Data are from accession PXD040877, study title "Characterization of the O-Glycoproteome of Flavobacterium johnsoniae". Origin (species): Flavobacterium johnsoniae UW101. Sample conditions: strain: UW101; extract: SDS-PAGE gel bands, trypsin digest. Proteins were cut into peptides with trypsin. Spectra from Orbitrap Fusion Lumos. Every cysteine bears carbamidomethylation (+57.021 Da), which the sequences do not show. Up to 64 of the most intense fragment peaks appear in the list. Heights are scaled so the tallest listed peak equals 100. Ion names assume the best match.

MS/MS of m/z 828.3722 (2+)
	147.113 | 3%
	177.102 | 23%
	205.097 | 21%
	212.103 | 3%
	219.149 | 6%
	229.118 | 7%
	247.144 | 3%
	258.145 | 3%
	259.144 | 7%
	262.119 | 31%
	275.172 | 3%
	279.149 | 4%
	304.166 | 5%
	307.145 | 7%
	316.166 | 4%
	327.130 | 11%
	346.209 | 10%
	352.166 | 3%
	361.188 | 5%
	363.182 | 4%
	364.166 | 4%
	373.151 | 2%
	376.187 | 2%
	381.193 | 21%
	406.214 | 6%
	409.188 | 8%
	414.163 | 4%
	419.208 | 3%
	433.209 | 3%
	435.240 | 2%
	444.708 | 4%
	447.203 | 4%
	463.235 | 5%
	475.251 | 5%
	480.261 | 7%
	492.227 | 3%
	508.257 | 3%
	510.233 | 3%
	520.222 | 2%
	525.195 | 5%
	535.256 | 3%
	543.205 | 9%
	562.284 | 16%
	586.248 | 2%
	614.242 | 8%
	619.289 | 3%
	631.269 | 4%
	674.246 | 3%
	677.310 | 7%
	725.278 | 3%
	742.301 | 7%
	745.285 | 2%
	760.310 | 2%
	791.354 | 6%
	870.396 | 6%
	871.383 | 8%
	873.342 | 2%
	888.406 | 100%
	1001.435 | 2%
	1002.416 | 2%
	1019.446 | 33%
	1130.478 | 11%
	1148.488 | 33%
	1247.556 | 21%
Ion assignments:
mz,ion
147.113,y1 +K
275.172,y2 +Q
346.209,y3 +A
475.251,y4 +E
562.284,y5 +S
677.310,y6 +D
791.354,y7 +N
888.406,y8 +P
444.708,y8^2
1019.446,y9 +M
510.233,y9^2
1148.488,y10 +E
1247.556,y11 +V
205.097,b2 +GF
262.119,b3 +G
409.188,b4 +F
508.257,b5 +V
258.145,y2-NH3
870.396,y8-H2O
871.383,y8-NH3
1001.435,y9-H2O
1002.416,y9-NH3
1130.478,y10-H2O
619.289,b6-H2O
177.102,a2
381.193,a4
480.261,a5
212.103,int PN
219.149,int FV-CO
229.118,int VE
247.144,int FV
304.166,int GFV
327.130,int PND
352.166,int FGF
376.187,int FVE
414.163,int PNDS
433.209,int GFVE
543.205,int PNDSE
614.242,int PNDSEA
Peptide: GFGFVEMPNDSEAQK
Estimated probability: 99%
PTMs: none; Calculated mass: 1654.7297 Da; Precursor mass error: +0.1 ppm; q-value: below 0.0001; Source protein: RNP-1 like RNA-binding protein (Fjoh_1303, A5FKE1); Taxon: Flavobacterium johnsoniae; Observed mass: 1654.730 Da